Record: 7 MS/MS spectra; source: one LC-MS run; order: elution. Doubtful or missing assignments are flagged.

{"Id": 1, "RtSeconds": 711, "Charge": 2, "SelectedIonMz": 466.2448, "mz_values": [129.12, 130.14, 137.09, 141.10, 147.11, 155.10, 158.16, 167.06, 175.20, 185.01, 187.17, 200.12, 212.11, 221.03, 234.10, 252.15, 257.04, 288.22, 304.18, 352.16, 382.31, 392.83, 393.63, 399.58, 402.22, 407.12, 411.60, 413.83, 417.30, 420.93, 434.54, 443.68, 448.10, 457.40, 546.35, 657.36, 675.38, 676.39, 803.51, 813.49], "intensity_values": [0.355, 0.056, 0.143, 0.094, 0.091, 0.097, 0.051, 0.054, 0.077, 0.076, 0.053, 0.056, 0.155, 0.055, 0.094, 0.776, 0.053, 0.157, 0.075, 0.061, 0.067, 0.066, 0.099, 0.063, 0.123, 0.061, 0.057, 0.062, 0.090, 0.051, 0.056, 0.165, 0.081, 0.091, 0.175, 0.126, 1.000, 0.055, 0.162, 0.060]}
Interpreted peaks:
* 158.16 = y1-NH3
* 175.20 = y1
* 304.18 = y2
* 402.22 = y6^2
* 457.40 = precursor-H2O^2
* 546.35 = y4
* 657.36 = y5-H2O
* 675.38 = y5
* 676.39 = y5 iso1
* 803.51 = y6
Sequence: QKEIEER (likely); alternatively QKEELER (long shot)
The evidence is split between these peptides.

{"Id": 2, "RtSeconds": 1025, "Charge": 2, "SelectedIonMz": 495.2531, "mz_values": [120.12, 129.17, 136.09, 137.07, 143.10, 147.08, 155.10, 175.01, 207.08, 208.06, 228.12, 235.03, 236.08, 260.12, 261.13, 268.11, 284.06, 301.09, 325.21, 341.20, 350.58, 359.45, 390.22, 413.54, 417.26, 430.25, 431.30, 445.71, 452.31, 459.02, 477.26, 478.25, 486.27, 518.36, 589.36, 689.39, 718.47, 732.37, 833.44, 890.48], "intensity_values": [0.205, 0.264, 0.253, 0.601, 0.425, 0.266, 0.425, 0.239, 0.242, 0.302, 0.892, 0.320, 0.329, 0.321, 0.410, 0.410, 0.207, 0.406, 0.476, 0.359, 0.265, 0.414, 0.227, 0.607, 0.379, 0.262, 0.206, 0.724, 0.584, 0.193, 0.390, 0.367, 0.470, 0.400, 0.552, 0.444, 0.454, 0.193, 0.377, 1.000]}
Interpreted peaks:
* 129.17 = y1-H2O
* 147.08 = y1
* 284.06 = b3-NH3
* 301.09 = b3
* 430.25 = b4
* 486.27 = precursor-H2O^2
* 689.39 = y5
Sequence: KDGEERQK (toss-up)

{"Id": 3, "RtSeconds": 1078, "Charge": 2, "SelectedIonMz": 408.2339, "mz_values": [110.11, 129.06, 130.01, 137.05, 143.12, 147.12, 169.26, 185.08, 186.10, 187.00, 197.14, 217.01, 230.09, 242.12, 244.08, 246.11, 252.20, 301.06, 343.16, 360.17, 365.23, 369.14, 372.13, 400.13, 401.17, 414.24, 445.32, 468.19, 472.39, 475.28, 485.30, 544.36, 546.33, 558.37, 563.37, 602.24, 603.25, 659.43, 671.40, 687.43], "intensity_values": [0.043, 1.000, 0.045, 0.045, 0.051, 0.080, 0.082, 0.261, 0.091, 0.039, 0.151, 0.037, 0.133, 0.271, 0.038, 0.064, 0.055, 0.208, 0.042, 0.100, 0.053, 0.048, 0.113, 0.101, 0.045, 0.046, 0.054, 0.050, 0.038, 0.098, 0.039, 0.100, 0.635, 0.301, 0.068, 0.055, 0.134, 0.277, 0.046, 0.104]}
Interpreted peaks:
* 129.06 = y1-H2O
* 147.12 = y1
* 230.09 = a2
* 246.11 = y2
* 343.16 = y3
* 369.14 = b3-NH3
* 445.32 = a4
* 558.37 = y5
* 687.43 = y6
Sequence: QEKSPVK (very likely)
Calculated mass: 814.4549 Da
Bond coverage: 5 of 6
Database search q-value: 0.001
Species: Homo sapiens
Order taken from the database: K3-S4

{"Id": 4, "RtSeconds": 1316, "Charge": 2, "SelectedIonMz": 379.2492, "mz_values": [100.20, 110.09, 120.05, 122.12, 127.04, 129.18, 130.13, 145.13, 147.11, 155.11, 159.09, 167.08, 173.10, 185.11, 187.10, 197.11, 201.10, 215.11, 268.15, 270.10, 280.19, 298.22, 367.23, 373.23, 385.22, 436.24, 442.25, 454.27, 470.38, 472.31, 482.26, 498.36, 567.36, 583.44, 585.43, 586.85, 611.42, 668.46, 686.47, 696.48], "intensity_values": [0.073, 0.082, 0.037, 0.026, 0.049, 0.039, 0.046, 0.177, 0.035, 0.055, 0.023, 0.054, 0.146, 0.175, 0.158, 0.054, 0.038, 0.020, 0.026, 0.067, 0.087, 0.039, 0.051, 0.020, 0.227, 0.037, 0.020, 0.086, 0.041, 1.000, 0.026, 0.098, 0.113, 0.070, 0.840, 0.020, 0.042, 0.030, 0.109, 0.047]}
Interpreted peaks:
* 145.13 = a2
* 155.11 = b2-H2O
* 173.10 = b2
* 268.15 = b3-H2O
* 470.38 = b5
* 472.31 = y4
* 583.44 = b6
* 585.43 = y5
* 668.46 = y6-H2O
* 686.47 = y6
Sequence: ATLALLR (near certain)
Calculated mass: 756.4858 Da
Bond coverage: 5 of 6
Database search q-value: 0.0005
Species: Homo sapiens
Order taken from the database: A4-L5

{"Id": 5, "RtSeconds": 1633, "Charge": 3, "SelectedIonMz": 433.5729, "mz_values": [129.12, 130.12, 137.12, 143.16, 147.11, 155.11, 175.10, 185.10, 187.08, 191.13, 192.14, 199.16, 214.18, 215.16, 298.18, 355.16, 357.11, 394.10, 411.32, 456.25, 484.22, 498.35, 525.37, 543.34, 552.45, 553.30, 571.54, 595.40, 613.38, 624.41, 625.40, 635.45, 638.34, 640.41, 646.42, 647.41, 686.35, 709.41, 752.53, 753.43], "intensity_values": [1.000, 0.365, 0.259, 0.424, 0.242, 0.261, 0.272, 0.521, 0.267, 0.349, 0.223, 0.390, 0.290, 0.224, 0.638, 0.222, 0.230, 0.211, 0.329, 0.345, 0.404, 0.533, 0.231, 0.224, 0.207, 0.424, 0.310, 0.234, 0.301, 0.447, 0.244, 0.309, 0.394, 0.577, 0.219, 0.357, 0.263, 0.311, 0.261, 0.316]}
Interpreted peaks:
* 129.12 = a2
* 175.10 = y1
* 214.18 = b3
* 484.22 = y4
* 543.34 = y11^2
* 595.40 = y5-H2O
* 613.38 = y5
* 686.35 = b9
Sequence: VGGTGGAVSELVPR (toss-up)

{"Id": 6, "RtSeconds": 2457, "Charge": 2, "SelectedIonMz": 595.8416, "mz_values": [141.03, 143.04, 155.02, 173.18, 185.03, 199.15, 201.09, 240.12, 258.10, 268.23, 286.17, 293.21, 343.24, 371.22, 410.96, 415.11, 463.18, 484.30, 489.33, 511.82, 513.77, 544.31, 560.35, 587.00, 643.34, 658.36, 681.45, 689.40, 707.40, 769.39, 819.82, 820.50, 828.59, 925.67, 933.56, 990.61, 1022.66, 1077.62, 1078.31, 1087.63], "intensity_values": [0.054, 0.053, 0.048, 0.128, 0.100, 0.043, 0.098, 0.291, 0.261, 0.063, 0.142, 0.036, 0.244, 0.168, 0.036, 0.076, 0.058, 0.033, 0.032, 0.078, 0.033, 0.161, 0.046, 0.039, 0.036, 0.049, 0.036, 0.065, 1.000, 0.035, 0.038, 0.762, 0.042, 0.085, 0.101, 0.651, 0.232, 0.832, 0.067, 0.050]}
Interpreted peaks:
* 173.18 = a2
* 201.09 = b2
* 343.24 = a4
* 371.22 = b4
* 410.96 = y8^2
* 484.30 = b5
* 489.33 = y5
* 587.00 = precursor-H2O^2
* 689.40 = y7-H2O
* 707.40 = y7
* 820.50 = y8
* 990.61 = y10
* 1077.62 = y11
Sequence: LSVAIAFVGDAK (very likely)
Calculated mass: 1189.6707 Da
Bond coverage: 5 of 11
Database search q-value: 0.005
Species: Homo sapiens
Order taken from the database: V3-A4, A6-F7, V8-K12

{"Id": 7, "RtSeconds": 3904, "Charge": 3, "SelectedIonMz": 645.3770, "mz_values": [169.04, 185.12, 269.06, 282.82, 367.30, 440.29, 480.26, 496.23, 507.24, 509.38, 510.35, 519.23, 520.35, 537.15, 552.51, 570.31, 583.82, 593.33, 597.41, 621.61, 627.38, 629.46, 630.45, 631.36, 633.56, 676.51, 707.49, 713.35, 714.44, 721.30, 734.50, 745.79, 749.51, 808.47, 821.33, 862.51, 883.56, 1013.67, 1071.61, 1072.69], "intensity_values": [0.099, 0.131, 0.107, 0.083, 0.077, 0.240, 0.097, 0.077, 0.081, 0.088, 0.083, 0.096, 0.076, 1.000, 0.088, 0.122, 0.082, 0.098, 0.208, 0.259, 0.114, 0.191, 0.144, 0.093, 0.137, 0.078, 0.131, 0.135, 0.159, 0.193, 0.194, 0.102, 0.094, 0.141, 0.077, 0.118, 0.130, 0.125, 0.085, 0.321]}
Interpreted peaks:
* 367.30 = y6^2
* 480.26 = b8^2
* 537.15 = y9^2 or b9^2
* 570.31 = y14^3
* 734.50 = b6
* 862.51 = y7 or b7
* 1072.69 = y9 or b9
Sequence: ILKDYTKPLEHPPVKR (very likely)
Calculated mass: 1933.1149 Da
Bond coverage: 4 of 15
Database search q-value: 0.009
Species: Homo sapiens
Order taken from the database: K3-T6, K7-P8, L9-E10, H11-R16

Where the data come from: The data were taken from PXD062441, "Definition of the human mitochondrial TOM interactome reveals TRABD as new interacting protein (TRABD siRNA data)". The biological source of the sample is Homo sapiens. The sample: strain: HEK293 Flp-In T-REx; material: whole cell lysate; medium: SILAC DMEM high glucose with 10% dialyzed FBS; time: 72 h after siRNA transfection; silac mix: TRABD siRNA versus non-targeting siRNA. The protease used was trypsin. Fragmentation was carried out by HCD, with Orbitrap Ascend as the instrument. Low-resolution MS/MS; allow 0.5 m/z on fragment masses.